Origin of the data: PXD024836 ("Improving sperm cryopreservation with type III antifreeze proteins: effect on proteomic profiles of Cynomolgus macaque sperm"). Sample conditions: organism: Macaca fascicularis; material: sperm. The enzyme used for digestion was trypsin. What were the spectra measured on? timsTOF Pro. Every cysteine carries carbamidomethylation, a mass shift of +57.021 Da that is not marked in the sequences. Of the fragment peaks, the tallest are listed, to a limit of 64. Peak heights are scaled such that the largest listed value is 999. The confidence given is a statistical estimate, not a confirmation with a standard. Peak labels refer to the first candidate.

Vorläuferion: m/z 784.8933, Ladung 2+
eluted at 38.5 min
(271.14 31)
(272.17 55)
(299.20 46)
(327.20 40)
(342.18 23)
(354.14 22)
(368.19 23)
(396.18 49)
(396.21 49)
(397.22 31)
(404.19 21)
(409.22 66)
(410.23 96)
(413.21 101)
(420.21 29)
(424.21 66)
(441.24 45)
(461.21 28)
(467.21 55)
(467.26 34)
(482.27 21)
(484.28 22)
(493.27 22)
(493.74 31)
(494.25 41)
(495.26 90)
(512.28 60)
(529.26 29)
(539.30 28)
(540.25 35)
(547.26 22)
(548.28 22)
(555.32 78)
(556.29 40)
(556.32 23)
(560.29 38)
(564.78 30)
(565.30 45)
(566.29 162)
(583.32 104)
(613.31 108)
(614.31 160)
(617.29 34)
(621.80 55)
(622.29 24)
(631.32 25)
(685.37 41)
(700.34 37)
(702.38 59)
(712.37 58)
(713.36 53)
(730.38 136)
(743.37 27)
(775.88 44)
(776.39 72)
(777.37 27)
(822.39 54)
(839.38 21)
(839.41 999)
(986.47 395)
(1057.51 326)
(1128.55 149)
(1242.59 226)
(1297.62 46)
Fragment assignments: y2 (272.17), y3 (409.22), y4 (556.29), y5 (613.31), y7 (839.41), y7++ (420.21), y8 (986.47), y8++ (493.74), y9 (1057.51), y9++ (529.26), y10 (1128.55), y10++ (564.78), y11 (1242.59), y11++ (621.80), b4 (327.20), b5 (441.24), b6 (512.28), b7 (583.32), b8 (730.38), b13 (1297.62), y7-NH3 (822.39), b5-NH3 (424.21), b6-NH3 (495.26), b7-H2O (565.30), b7-NH3 (566.29), b8-H2O (712.37), b8-NH3 (713.36), a4 (299.20), a7 (555.32), a8 (702.38), prec-H2O++ (775.88), prec-NH3++ (776.39), GVN internal (271.14), GVNA internal (342.18), NAAF internal (404.19)
Likeliest peptide: GLGVNAAFPEGFHPR (high, 99%)
Modified residues: none | Chemical formula: C72H105N21O19 | Explained intensity: 77% | Bonds covered: 9 of 14 | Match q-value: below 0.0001 | Order not shown by the fragments: G1-V4, P9-E10, P14-R15